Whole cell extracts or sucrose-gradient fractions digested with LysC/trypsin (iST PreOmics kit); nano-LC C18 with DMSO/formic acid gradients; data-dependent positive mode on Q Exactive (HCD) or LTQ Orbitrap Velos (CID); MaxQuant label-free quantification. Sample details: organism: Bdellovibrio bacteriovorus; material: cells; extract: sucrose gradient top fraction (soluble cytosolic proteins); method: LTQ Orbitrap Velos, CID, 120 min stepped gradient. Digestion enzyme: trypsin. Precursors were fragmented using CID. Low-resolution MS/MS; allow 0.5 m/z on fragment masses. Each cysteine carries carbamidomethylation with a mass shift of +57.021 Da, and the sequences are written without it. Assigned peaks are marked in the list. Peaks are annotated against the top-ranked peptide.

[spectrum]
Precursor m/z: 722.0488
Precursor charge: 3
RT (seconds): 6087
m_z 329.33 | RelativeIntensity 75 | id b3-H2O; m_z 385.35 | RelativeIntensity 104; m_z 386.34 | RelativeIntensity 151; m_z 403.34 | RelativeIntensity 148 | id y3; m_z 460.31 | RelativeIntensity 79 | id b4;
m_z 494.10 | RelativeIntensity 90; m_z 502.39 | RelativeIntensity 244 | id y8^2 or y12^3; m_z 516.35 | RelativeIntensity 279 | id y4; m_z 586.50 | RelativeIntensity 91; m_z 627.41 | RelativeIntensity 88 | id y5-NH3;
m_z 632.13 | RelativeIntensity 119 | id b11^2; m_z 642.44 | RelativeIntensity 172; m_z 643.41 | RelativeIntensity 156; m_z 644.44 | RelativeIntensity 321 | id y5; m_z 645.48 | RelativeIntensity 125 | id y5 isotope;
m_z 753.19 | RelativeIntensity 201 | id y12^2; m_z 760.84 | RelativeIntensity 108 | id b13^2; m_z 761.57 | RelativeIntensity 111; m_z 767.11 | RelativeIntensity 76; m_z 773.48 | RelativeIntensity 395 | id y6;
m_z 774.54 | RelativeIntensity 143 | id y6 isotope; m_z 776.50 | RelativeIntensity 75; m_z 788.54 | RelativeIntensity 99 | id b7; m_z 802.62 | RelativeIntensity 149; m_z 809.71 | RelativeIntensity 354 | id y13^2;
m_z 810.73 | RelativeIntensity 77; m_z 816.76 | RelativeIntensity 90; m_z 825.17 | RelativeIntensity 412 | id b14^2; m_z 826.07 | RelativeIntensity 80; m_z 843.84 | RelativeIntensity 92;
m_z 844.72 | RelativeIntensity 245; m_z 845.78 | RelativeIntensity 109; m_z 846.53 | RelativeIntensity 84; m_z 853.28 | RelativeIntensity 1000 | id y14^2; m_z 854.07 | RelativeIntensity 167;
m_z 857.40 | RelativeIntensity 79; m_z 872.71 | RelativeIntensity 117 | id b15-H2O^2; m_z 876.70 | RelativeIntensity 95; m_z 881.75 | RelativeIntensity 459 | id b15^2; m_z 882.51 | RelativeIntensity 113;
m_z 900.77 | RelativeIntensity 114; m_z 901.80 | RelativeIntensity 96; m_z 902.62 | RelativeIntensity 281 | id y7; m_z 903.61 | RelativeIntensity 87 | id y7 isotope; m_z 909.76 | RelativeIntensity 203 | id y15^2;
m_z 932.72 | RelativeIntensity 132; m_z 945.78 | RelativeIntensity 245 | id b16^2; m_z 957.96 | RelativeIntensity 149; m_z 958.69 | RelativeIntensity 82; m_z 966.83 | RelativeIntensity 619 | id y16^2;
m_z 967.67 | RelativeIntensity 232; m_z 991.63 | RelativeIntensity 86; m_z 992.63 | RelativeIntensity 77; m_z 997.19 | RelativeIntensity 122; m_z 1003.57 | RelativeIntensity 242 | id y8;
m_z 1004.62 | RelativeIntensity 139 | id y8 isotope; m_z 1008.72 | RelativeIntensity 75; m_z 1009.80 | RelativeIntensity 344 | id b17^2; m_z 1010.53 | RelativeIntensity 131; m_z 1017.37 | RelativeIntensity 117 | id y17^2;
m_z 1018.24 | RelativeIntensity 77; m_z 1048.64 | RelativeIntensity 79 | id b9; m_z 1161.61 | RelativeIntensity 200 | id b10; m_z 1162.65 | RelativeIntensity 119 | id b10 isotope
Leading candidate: MTNLSLKPYLTEEQIQQK (confidence 50%); or MTNLSLKPYITEEQIQQK (confidence 50%)